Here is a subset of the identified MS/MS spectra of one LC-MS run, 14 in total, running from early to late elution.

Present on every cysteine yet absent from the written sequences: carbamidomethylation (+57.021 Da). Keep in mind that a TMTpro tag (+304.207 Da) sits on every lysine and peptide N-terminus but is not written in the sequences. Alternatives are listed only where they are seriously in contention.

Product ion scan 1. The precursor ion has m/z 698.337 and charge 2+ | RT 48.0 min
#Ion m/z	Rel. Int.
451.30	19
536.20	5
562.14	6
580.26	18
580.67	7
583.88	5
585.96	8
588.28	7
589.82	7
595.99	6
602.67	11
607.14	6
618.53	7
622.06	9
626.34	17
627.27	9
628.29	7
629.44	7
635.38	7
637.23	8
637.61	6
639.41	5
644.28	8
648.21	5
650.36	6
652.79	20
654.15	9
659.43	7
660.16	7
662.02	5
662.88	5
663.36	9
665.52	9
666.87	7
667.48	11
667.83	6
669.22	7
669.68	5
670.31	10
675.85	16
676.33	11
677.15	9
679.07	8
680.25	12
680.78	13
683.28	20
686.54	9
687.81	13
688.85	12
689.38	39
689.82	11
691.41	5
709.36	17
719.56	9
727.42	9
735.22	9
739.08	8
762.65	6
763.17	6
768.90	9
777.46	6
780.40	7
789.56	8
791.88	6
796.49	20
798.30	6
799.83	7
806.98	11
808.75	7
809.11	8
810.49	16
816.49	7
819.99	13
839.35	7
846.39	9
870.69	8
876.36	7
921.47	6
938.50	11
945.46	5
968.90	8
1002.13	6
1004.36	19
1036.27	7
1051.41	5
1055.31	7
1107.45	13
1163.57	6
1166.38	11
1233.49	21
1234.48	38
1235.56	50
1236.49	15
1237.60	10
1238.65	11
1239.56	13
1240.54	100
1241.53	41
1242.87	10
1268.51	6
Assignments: y6+ at 607.14, y9+ at 1004.36, b3+ at 626.34, b4+ at 789.56, b5+ at 876.36, b7+ at 1107.45, a2+ at 451.30, prec-H2O++ at 689.38, b3+ isotope at 627.27
Putative peptide: SSFYSCAGGR
Match probability: 90%
Modified residues: only the fixed ones
Elemental formula: C53[13C]7H91N15[15N]2O19S
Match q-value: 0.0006
Neutral mass: 1394.659 Da

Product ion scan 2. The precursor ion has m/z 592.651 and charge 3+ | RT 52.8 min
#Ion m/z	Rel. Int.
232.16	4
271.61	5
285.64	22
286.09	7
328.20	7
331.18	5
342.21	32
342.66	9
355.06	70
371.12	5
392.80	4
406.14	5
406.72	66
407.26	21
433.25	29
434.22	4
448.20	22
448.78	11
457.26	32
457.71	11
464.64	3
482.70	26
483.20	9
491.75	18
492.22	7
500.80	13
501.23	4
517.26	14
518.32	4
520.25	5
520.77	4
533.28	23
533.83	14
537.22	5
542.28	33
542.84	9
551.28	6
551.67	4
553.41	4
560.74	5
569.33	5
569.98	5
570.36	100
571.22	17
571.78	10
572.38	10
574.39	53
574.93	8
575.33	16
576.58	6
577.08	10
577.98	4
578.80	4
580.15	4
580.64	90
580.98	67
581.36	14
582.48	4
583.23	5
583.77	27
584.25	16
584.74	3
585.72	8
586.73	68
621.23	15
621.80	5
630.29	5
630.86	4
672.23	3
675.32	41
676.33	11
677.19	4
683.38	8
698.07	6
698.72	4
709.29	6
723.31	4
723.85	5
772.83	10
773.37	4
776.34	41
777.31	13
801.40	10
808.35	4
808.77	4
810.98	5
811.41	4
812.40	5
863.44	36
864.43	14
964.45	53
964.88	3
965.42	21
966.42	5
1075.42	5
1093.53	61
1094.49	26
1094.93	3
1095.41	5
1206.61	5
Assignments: y2+ at 232.16, y3+ at 331.18, y4+ at 517.26, y5+ at 574.39, y6+ at 675.32, y7+ at 776.34, y8+ at 863.44, y9+ at 964.45, y9++ at 482.70, y10+ at 1093.53, y11+ at 1206.61, b1+ at 433.25, b2+ at 570.36, b2++ at 285.64, b3+ at 683.38, b3++ at 342.21, b4+ at 812.40, b4++ at 406.72, b5++ at 457.26, b6++ at 500.80, b7++ at 551.28, b9++ at 630.29, b11++ at 772.83, b12++ at 801.40, b6-H2O++ at 491.75, a2+ at 542.28, prec-H2O+++ at 586.73, b1+ isotope at 434.22, y4+ isotope at 518.32, b2+ isotope at 571.22, y6+ isotope at 676.33, y7+ isotope at 777.31, y8+ isotope at 864.43, y10+ isotope at 1094.49
Putative peptide: QHIETSTTGWVGR
Match probability: 99%
Modified residues: only the fixed ones
Elemental formula: C71[13C]7H123N21[15N]2O24
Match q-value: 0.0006
Neutral mass: 1774.931 Da

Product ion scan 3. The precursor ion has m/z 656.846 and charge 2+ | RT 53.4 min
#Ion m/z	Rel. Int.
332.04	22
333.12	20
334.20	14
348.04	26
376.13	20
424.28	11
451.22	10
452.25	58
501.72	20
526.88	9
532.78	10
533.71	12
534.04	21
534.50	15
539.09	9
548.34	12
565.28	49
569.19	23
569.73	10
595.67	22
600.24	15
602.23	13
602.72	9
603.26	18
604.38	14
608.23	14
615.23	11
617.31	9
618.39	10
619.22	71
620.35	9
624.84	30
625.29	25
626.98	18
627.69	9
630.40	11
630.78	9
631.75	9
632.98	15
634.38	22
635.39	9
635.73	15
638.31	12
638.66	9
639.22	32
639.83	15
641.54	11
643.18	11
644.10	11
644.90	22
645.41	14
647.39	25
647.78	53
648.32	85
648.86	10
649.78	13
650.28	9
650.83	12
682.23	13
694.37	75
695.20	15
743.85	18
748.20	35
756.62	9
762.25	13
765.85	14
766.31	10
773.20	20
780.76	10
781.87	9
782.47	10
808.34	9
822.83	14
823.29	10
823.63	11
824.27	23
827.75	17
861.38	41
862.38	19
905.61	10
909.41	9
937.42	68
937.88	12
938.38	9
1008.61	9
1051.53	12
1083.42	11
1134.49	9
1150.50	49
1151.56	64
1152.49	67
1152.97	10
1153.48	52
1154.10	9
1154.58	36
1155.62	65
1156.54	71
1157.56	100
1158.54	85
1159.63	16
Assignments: y3+ at 376.13, y5+ at 619.22, y6+ at 748.20, y7+ at 861.38, b1+ at 452.25, b2+ at 565.28, b3+ at 694.37, b4+ at 808.34, b5+ at 937.42, b6+ at 1051.53, y5-NH3+ at 602.23, a1+ at 424.28, prec-H2O++ at 647.78, y5+ isotope at 620.35, b3+ isotope at 695.20, y7+ isotope at 862.38
Putative peptide: FLENENSR
Match probability: 99%
Modified residues: only the fixed ones
Elemental formula: C50[13C]7H90N14[15N]2O19
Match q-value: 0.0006
Neutral mass: 1311.677 Da

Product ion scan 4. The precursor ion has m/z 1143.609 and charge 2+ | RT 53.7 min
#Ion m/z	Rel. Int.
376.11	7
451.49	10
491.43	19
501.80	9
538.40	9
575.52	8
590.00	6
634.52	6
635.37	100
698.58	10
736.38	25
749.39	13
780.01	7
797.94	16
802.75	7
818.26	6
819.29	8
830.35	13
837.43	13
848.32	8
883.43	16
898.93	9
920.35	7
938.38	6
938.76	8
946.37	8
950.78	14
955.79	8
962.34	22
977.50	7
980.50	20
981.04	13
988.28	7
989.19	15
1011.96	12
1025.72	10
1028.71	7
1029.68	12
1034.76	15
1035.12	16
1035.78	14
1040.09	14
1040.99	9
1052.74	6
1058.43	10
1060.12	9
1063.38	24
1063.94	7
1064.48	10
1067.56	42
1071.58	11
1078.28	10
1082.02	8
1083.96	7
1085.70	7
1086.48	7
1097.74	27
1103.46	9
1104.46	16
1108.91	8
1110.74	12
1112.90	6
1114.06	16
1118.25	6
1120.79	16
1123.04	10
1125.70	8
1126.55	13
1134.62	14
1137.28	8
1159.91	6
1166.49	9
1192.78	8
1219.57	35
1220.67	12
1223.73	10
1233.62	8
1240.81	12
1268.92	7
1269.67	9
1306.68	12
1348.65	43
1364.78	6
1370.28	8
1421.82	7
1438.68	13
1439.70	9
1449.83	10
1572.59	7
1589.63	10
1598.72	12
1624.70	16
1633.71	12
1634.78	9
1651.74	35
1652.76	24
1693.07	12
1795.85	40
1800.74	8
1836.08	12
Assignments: y2+ at 538.40, y3+ at 635.37, y4+ at 736.38, y5+ at 837.43, y6+ at 938.38, y7+ at 1067.56, y8+ at 1166.49, y9+ at 1223.73, y11+ at 1438.68, y13+ at 1624.70, y15+ at 1795.85, b1+ at 376.11, b5+ at 749.39, b6+ at 848.32, b7+ at 962.34, b8+ at 1063.38, b10+ at 1219.57, b11+ at 1348.65, b14+ at 1651.74, y10-H2O+ at 1306.68, b6-H2O+ at 830.35, b9-NH3+ at 1103.46, b14-H2O+ at 1633.71, prec-H2O++ at 1134.62, b10+ isotope at 1220.67, y11+ isotope at 1439.70, b14-H2O+ isotope at 1634.78, b14+ isotope at 1652.76
Putative peptide: ADGNSVNTGVETTTPSK
Match probability: 99%
Modified residues: only the fixed ones
Elemental formula: C83[13C]14H162N22[15N]4O36
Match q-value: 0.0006
Neutral mass: 2285.203 Da

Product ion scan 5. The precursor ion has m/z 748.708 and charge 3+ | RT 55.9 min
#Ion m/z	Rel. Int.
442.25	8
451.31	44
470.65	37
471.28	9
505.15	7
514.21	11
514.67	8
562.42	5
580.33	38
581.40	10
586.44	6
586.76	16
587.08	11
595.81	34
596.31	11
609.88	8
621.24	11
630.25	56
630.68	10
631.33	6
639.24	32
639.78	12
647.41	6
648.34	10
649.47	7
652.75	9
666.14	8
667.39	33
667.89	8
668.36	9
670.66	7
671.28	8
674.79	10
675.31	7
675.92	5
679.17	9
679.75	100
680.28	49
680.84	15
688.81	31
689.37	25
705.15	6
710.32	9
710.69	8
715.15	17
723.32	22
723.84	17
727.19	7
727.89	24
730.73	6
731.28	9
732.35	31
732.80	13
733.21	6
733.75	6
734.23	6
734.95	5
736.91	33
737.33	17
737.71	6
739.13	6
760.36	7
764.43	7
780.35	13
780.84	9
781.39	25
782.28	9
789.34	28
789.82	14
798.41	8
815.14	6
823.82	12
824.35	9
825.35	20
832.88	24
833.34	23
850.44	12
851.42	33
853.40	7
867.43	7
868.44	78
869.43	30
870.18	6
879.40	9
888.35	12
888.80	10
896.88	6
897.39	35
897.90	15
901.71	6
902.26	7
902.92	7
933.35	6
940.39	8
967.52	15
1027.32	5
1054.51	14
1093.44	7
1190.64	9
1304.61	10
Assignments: y1+ at 451.31, y2+ at 580.33, y3+ at 667.39, y4+ at 781.39, y5+ at 868.44, y6+ at 967.52, y7+ at 1054.51, y9+ at 1304.61, y9++ at 652.75, y10++ at 710.32, b1+ at 442.25, b4+ at 825.35, b8++ at 639.24, b9++ at 688.81, b11++ at 789.34, b12++ at 832.88, b13++ at 897.39, y2-H2O+ at 562.42, y4-NH3+ at 764.43, y5-H2O+ at 850.44, y5-NH3+ at 851.42, y2+ isotope at 581.40, y4+ isotope at 782.28, y5+ isotope at 869.43
Putative peptide: HYGYNSYSVSNSEK as its M+1 isotope
Match probability: 90%
Modified residues: only the fixed ones
Elemental formula: C87[13C]14H149N21[15N]4O32
Neutral mass: 2243.102 Da (M+1 peak)

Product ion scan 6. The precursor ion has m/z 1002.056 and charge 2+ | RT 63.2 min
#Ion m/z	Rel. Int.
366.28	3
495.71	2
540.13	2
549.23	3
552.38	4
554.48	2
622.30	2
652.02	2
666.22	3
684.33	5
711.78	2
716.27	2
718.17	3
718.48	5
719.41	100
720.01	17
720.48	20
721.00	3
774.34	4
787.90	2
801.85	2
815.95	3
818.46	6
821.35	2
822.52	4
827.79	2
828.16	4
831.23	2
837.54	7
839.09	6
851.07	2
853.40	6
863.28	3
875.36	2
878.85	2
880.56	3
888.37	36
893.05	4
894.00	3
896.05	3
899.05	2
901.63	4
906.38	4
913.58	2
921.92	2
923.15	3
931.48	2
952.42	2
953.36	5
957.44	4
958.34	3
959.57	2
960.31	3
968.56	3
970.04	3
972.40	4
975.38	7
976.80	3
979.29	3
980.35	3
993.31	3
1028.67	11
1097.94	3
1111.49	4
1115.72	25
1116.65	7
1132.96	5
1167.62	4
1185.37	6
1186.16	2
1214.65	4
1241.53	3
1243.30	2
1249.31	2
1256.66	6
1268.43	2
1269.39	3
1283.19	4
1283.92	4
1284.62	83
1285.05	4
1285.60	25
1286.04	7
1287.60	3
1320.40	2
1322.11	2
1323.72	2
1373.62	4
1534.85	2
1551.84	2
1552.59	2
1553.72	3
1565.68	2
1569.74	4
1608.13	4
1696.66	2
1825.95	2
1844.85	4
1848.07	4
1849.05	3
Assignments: y3+ at 622.30, y4+ at 719.41, y5+ at 818.46, y6+ at 931.48, y7+ at 1028.67, y8+ at 1115.72, y10+ at 1287.60, y13+ at 1569.74, b4+ at 716.27, b6+ at 888.37, b7+ at 975.38, b10+ at 1284.62, y6-H2O+ at 913.58, y13-H2O+ at 1551.84, b7-H2O+ at 957.44, b9-H2O+ at 1167.62, a10+ at 1256.66, y8+ isotope at 1116.65
Putative peptide: EGPQGDSPLVPGNK
Match probability: 99%
Modified residues: only the fixed ones
Elemental formula: C75[13C]14H145N19[15N]4O28
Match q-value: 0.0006
Neutral mass: 2002.097 Da

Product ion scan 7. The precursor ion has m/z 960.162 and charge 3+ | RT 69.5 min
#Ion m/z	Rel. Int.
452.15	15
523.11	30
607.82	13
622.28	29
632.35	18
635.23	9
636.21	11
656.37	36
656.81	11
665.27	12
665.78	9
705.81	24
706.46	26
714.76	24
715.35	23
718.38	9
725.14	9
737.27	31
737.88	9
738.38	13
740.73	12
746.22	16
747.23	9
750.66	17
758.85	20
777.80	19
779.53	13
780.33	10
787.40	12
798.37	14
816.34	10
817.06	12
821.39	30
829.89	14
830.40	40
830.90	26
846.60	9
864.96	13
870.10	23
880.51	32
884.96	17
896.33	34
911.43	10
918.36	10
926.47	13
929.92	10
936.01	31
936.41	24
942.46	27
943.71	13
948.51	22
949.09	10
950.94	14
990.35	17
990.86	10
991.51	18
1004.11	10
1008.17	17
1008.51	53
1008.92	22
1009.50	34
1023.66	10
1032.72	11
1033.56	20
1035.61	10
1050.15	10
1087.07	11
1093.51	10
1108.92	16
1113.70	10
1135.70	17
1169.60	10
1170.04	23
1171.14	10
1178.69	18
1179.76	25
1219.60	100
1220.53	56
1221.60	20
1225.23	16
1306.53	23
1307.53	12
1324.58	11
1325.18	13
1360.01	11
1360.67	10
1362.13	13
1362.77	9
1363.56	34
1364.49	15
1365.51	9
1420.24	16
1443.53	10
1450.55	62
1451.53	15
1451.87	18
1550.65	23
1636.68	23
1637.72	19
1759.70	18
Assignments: y4+ at 523.11, y5+ at 636.21, y6+ at 737.27, y11+ at 1219.60, y12+ at 1306.53, y13+ at 1363.56, y14+ at 1450.55, y16+ at 1636.68, y18++ at 936.01, b3+ at 632.35, b5+ at 880.51, b6+ at 1008.51, b9++ at 665.27, b10++ at 714.76, b13++ at 830.40, b20++ at 1178.69, b13-H2O++ at 821.39, y11+ isotope at 1220.53, y12+ isotope at 1307.53, y13+ isotope at 1364.49, y14+ isotope at 1451.53, y16+ isotope at 1637.72
Putative peptide: EVVFTQPHSVSGSPGQTVTISCTR
Match probability: 99%
Modified residues: only the fixed ones
Elemental formula: C117[13C]7H201N33[15N]2O41S
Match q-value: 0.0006
Neutral mass: 2877.464 Da

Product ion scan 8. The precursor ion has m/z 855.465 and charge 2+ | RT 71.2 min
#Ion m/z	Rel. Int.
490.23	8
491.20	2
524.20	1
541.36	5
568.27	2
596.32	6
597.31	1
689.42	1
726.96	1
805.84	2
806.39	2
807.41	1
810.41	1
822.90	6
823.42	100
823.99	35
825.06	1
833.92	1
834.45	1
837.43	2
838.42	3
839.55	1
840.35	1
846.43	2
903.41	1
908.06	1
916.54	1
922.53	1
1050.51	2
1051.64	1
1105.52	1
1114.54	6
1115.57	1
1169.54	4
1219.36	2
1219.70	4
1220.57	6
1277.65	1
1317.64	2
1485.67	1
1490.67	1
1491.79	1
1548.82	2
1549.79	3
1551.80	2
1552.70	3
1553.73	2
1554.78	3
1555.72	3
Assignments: y5+ at 541.36, y10+ at 1114.54, b3+ at 596.32, b5+ at 806.39, b8+ at 1169.54, b3+ isotope at 597.31, b5+ isotope at 807.41, y10+ isotope at 1115.57
Putative peptide: GAYPLSM(ox)EPIGVR
Match probability: 90%
Modified residues: oxidation on M7
Elemental formula: C70[13C]7H125N17[15N]2O22S
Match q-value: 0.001
Neutral mass: 1708.915 Da

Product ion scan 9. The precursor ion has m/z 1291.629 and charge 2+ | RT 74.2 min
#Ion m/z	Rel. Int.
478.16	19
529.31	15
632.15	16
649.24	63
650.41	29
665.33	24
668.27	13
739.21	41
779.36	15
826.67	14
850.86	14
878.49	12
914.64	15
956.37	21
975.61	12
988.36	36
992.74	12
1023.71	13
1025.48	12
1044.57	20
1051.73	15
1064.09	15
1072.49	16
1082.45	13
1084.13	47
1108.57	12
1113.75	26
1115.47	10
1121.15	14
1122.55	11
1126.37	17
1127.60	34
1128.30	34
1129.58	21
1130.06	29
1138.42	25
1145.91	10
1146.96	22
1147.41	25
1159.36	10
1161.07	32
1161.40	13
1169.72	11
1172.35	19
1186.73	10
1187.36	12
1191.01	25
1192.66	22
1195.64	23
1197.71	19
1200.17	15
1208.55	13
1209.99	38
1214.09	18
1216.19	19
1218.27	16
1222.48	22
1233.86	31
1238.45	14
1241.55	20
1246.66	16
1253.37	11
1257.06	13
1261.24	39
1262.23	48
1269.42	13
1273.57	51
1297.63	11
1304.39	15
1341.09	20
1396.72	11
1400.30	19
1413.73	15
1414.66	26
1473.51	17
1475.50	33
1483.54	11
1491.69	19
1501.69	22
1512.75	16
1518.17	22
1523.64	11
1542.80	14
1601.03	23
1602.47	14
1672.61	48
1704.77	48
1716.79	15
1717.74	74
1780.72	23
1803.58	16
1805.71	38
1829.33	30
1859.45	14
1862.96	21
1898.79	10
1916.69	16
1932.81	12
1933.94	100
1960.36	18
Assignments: y7+ at 779.36, y13+ at 1413.73, y15+ at 1704.77, y16+ at 1805.71, y17+ at 1862.96, y18+ at 1933.94, b3+ at 649.24, b6+ at 878.49, b8+ at 1169.72, b11+ at 1501.69, b13+ at 1716.79, b14+ at 1803.58, y14-H2O+ at 1523.64, b11-H2O+ at 1483.54, b15-H2O+ at 1932.81, y6+ or b3-NH3+ at 632.15, b3+ isotope at 650.41
Putative peptide: TQDAGTYQCTATNSFGTIVSR
Match probability: 99%
Modified residues: only the fixed ones
Elemental formula: C102[13C]7H173N29[15N]2O39S
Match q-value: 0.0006
Protein match: Contactin 4 (CNTN4, F7GQV0)
Protein positions: 92-112
Neutral mass: 2581.243 Da

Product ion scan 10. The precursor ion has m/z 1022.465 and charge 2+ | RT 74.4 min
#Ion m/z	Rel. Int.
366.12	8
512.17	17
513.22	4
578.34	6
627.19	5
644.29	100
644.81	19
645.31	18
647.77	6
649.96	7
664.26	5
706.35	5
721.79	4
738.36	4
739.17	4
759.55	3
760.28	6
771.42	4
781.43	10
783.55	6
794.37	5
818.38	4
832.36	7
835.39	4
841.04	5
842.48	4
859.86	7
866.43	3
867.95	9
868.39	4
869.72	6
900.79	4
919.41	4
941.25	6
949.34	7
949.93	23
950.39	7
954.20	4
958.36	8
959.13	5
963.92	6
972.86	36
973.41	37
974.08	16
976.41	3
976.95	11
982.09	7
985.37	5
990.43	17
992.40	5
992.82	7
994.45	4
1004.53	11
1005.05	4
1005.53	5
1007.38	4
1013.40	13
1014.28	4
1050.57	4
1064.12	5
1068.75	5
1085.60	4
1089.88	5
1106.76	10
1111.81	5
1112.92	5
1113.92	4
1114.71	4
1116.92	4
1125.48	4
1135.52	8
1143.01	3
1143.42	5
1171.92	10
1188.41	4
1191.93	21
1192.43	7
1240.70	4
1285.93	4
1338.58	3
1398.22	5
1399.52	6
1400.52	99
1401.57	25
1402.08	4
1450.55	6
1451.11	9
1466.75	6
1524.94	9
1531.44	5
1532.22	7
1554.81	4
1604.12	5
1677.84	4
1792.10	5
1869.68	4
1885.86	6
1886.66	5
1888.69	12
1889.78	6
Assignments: y6+ at 644.29, y8+ at 919.41, y11+ at 1338.58, b2+ at 578.34, b3+ at 706.35, b4+ at 866.43, b5+ at 994.45, b6+ at 1125.48, b8+ at 1400.52, b13+ at 1869.68, y6-NH3+ at 627.19, y13-H2O++ at 781.43, b5-H2O+ at 976.41, prec-H2O++ at 1013.40, b8+ isotope at 1401.57
Putative peptide: CLQCQMCDPAMGLR
Match probability: 99%
Modified residues: only the fixed ones
Elemental formula: C75[13C]7H139N23[15N]2O25S5
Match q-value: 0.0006
Neutral mass: 2042.915 Da

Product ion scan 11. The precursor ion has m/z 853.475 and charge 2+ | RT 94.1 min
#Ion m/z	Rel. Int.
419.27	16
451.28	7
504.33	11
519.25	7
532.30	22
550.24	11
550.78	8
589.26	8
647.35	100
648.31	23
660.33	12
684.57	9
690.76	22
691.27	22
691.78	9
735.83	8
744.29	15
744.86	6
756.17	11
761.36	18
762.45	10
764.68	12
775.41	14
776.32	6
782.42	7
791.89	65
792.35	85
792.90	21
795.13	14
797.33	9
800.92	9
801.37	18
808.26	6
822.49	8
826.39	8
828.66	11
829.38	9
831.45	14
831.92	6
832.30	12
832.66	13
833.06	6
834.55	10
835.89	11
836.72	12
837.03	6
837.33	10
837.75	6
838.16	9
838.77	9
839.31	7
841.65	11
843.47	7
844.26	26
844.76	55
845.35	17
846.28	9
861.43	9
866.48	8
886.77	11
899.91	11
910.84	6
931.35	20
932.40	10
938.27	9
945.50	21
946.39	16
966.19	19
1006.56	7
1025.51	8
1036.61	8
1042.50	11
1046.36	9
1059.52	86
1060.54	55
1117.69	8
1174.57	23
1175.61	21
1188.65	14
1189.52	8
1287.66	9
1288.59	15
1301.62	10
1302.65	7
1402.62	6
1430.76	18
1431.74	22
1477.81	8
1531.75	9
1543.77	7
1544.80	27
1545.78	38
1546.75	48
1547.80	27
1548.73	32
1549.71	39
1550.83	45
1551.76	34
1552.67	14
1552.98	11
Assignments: y5+ at 589.26, y6+ at 660.33, y7+ at 761.36, y9+ at 931.35, y10+ at 1059.52, y11+ at 1174.57, y12+ at 1287.66, b1+ at 419.27, b2+ at 532.30, b3+ at 647.35, b4+ at 775.41, b6+ at 945.50, b8+ at 1117.69, b9+ at 1188.65, b10+ at 1301.62, b11+ at 1430.76, b12+ at 1531.75, y8-NH3+ at 843.47, y10-NH3+ at 1042.50, b5-NH3+ at 829.38, a2+ at 504.33, prec-H2O++ at 844.76, b3+ isotope at 648.31, y7+ isotope at 762.45, b4+ isotope at 776.32, y9+ isotope at 932.40, y10+ isotope at 1060.54, y11+ isotope at 1175.61, b9+ isotope at 1189.52, b10+ isotope at 1302.65
Putative peptide: NIDQAVTAALETR
Match probability: 99%
Modified residues: only the fixed ones
Elemental formula: C66[13C]7H125N19[15N]2O25
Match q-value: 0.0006
Neutral mass: 1704.935 Da

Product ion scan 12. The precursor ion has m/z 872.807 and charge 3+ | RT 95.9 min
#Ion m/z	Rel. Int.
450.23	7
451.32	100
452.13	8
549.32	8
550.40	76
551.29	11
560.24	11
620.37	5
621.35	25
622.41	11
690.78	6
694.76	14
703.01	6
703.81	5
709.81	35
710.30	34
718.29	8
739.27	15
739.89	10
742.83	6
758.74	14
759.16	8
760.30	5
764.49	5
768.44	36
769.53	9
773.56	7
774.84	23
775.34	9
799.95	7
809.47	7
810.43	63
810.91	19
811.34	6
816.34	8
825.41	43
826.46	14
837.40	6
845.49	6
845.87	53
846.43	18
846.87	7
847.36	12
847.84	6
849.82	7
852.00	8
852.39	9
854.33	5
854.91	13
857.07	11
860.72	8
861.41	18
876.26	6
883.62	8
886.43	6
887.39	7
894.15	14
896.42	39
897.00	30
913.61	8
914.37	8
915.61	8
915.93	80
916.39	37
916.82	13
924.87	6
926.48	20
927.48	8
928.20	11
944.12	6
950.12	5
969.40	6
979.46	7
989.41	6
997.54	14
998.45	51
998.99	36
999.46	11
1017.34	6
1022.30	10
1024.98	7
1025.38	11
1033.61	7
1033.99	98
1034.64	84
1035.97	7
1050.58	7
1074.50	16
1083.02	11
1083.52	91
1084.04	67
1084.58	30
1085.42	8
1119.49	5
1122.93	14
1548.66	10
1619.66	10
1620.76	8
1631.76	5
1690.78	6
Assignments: y1+ at 451.32, y2+ at 550.40, y3+ at 621.35, y4+ at 768.44, y5+ at 825.41, y6+ at 926.48, y7+ at 997.54, b8+ at 1119.49, b8++ at 560.24, b12++ at 739.27, b13+ at 1548.66, b13++ at 774.84, b14+ at 1619.66, b14++ at 810.43, b15+ at 1690.78, b15++ at 845.87, b16++ at 896.42, b17++ at 924.87, b18++ at 998.45, b19++ at 1033.99, b20++ at 1083.52, y7-H2O+ at 979.46, y8-H2O+ at 1050.58, b11-H2O++ at 694.76, b16-H2O++ at 887.39, b17-H2O++ at 915.93, b18-H2O++ at 989.41, b19-H2O++ at 1024.98, b20-H2O++ at 1074.50, y1+ isotope at 452.13, y2+ isotope at 551.29, y3+ isotope at 622.41, y4+ isotope at 769.53, y5+ isotope at 826.46, y6+ isotope at 927.48, b14+ isotope at 1620.76
Putative peptide: ATLDVDEAGTEAAAATGFAVK
Match probability: 99%
Modified residues: only the fixed ones
Elemental formula: C102[13C]14H188N24[15N]4O39
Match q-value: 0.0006
Neutral mass: 2615.399 Da

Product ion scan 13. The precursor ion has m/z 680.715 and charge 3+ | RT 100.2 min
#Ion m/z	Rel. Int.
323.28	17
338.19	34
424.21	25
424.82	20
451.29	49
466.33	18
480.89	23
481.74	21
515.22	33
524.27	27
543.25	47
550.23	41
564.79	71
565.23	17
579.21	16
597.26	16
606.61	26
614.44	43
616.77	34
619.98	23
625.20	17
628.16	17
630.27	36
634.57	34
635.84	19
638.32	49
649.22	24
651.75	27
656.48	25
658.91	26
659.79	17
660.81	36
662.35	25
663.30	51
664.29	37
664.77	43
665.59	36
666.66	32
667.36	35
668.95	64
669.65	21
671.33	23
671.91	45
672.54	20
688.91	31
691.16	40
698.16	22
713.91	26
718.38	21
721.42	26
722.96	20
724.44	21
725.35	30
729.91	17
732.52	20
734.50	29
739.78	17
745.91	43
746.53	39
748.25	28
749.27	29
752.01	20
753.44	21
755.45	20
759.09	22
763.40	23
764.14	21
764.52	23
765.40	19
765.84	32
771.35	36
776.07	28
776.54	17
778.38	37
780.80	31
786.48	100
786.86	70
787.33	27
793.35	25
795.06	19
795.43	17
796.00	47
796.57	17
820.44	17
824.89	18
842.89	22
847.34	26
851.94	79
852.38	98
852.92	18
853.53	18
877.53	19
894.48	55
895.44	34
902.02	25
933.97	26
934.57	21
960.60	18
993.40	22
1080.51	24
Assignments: y2+ at 338.19, y3+ at 451.29, y4+ at 550.23, y7+ at 894.48, y8+ at 993.40, y9+ at 1080.51, y10++ at 597.26, y14++ at 824.89, b5+ at 847.34, b6+ at 960.60, b7++ at 524.27, b9++ at 638.32, b11++ at 745.91, b12++ at 795.43, b13++ at 852.38, y7+ isotope at 895.44
Putative peptide: SQDIVISVENTVIYR
Match probability: 90%
Modified residues: only the fixed ones
Elemental formula: C84[13C]7H151N21[15N]2O29
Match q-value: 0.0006
Protein match: Vitamin K-dependent protein S (PROS1, Q28520)
Protein positions: 520-534
Neutral mass: 2039.123 Da

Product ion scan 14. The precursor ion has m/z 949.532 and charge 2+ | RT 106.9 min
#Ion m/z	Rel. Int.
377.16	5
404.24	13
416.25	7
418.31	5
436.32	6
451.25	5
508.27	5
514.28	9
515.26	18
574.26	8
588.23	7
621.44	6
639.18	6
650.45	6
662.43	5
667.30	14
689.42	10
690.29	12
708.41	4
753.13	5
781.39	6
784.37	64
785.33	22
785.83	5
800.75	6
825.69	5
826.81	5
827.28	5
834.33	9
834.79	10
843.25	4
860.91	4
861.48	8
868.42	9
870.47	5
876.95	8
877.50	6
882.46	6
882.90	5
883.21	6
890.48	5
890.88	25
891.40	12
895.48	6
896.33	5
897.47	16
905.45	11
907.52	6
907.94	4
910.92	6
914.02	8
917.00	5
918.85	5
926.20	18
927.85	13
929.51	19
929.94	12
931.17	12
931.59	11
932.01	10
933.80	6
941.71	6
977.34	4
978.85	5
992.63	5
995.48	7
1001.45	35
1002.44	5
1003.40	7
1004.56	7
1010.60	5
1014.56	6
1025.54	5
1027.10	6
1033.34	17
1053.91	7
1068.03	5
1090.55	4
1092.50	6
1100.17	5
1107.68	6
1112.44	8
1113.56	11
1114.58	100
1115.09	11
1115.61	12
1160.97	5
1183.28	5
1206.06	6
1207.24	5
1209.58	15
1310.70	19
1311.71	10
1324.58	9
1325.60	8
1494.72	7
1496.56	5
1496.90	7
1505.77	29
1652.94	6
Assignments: y6+ at 588.23, y8+ at 784.37, y9+ at 897.47, y10+ at 1025.54, y12+ at 1209.58, y13+ at 1324.58, y15+ at 1494.72, b1+ at 404.24, b3+ at 574.26, b4+ at 689.42, b7+ at 1001.45, b8+ at 1114.58, b10+ at 1310.70, b12+ at 1496.90, y5-NH3+ at 514.28, y8+ isotope at 785.33, b7+ isotope at 1002.44, b10+ isotope at 1311.71, y13+ isotope at 1325.60
Putative peptide: VGLDPSQLPVGENGIV
Match probability: 99%
Modified residues: only the fixed ones
Elemental formula: C78[13C]7H141N19[15N]2O27
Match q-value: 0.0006
Neutral mass: 1897.049 Da

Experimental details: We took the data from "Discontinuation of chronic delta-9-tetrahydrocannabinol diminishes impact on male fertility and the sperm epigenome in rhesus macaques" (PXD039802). The sample comes from Macaca mulatta. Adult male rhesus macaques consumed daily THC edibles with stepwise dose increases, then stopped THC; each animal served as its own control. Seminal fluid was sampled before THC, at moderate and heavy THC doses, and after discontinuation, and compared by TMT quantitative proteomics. The sample: run type: fraction series; material: seminal fluid; mixed conditions: pre-THC, moderate THC, heavy THC and post-discontinuation samples plus pooled reference. Peptides were produced with trypsin as the protease. Acquisition was done on Orbitrap Fusion. Expect fragment mass errors of up to 0.5 m/z.